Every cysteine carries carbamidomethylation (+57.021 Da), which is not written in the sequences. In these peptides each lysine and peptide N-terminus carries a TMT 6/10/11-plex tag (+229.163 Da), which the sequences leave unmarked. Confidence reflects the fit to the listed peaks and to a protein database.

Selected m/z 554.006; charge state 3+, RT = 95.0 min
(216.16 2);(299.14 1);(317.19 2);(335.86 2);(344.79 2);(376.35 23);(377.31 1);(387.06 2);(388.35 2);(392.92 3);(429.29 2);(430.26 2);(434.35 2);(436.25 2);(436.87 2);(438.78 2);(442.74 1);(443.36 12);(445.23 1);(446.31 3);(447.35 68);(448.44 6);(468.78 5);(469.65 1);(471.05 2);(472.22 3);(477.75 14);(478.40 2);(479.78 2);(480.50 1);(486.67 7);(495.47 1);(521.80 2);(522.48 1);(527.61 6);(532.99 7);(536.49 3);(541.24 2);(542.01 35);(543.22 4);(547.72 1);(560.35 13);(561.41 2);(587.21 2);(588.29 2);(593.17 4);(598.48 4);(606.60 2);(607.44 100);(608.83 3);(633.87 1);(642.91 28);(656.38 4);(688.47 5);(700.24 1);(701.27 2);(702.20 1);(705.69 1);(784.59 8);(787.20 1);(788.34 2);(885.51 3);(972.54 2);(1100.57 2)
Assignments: {"y1+": 376.35, "y2+": 447.35, "y3+": 560.35, "y4+": 688.47, "y4++": 344.79, "y6++": 438.78, "b2+": 472.22, "b4+": 656.38, "b5+": 784.59, "b5++": 392.92, "b6+": 885.51, "b6++": 443.36, "b7+": 972.54, "b8+": 1100.57, "b9++": 607.44, "b7-H2O++": 477.75, "b8-H2O++": 542.01, "b9-H2O++": 598.48, "y1+ M+1": 377.31, "y2+ M+1": 448.44, "y3+ M+1": 561.41}
Sequence: ELALQTSQIAK [0.99]
Mods: only the fixed ones; Elemental formula: C68[13C]8H132N16[15N]2O22; Explained intensity: 72%; Bonds covered: 8 of 10; Protein match: DEAD-box ATP-dependent RNA helicase 6 (PAPYR_4172, A0ABQ8UKN7); Location: 174-184; Organism: Paratrimastix pyriformis; Neutral mass: 1658.996 Da; Stretches of unproven order: E1-L2, A3-L4

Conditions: The material is from Paratrimastix pyriformis. Sample conditions: material: cells; tmt channels: differential centrifugation subcellular fractions (LOPIT). Cleaved with trypsin. The instrument in this experiment was Orbitrap Fusion; ions were fragmented by CID. Fragment tolerance: 0.5 m/z.